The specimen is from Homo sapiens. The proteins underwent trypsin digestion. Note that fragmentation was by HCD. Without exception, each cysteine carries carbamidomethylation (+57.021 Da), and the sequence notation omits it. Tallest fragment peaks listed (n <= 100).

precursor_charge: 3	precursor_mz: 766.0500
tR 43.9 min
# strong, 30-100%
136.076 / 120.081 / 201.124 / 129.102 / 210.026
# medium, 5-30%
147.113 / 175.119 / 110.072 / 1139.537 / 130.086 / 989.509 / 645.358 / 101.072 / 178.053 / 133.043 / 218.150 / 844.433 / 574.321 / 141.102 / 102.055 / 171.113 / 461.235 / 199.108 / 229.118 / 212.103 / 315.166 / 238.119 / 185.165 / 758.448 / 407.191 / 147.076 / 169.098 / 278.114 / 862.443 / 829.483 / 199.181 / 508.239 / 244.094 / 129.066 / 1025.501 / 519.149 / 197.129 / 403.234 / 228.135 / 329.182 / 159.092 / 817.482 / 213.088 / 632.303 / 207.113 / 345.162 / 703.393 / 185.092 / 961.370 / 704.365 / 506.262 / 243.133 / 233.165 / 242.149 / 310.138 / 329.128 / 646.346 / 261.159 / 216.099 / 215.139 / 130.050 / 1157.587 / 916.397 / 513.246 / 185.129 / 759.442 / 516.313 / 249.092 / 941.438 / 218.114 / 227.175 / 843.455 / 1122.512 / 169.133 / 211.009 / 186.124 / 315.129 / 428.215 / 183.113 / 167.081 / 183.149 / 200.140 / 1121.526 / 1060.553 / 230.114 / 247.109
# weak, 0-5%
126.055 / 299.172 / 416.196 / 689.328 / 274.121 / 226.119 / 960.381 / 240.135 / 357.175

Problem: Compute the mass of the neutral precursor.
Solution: (m/z − 1.00728) × 3 = 2295.128 Da.

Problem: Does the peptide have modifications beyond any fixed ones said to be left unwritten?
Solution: None to report.

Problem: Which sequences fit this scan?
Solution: TPPPDPVGTYNPACALALNEAK (99%)

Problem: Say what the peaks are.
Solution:
* 136.076 = immonium Y
* 201.124 = y2-NH3
* 129.102 = y1-H2O
* 147.113 = y1
* 1139.537 = b11
* 130.086 = y1-NH3
* 989.509 = y9
* 645.358 = y6
* 133.043 = immonium C(cam)
* 218.150 = y2
* 844.433 = b9-H2O
* 574.321 = y5
* 102.055 = immonium E
* 171.113 = a2
* 461.235 = y4
* 199.108 = b2
* 758.448 = y7
* 407.191 = PPPD internal
* 862.443 = b9
* 829.483 = y8
* 508.239 = b5
* 1025.501 = b10
* 329.182 = y3-H2O
* 632.303 = PVGTYN internal
* 345.162 = CAL internal
* 704.365 = b7
* 506.262 = PPDPV internal
* 310.138 = PPD internal
* 329.128 = PAC internal
* 1157.587 = y11
* 513.246 = PACAL internal
* 1122.512 = b11-NH3
* 315.129 = NEA internal
* 428.215 = ALNE internal
* 200.140 = y2-H2O
* 1121.526 = b11-H2O
* 1060.553 = y10
* 299.172 = ALN internal
* 416.196 = ACAL internal
* 357.175 = LNE internal